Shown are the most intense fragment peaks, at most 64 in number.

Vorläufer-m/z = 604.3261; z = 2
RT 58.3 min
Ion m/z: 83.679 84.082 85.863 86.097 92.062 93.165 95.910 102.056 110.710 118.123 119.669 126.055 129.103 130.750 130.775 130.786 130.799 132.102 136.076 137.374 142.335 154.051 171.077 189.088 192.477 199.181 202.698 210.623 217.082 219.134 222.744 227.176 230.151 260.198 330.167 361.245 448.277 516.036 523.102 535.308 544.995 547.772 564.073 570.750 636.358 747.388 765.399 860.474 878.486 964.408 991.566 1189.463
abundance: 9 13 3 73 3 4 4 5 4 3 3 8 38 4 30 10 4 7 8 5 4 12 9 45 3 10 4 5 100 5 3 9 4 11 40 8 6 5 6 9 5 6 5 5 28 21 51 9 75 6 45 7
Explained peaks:
84.082,imm K-NH3
86.097,imm L/I
102.056,imm E
132.102,y1
189.088,a2
199.181,internal IL-CO
217.082,b2
227.176,internal IL
230.151,internal TK
260.198,y2
330.167,b3
361.245,y3
448.277,y4
535.308,y5
636.358,y6
747.388,y7-H2O
765.399,y7
860.474,y8-H2O
878.486,y8
991.566,y9
Assignment: SEILETSSTKL
Reliability: 99%
Competing matches: -
Error: +2.7 ppm | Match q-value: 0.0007 | Species: Homo sapiens | Order not fixed by the main ion series: S1-E2

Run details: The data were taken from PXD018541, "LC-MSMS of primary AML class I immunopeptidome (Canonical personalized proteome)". Organism(s): Homo sapiens. Peptides analyzed as is, no protease digest. The instrument was Q Exactive HF.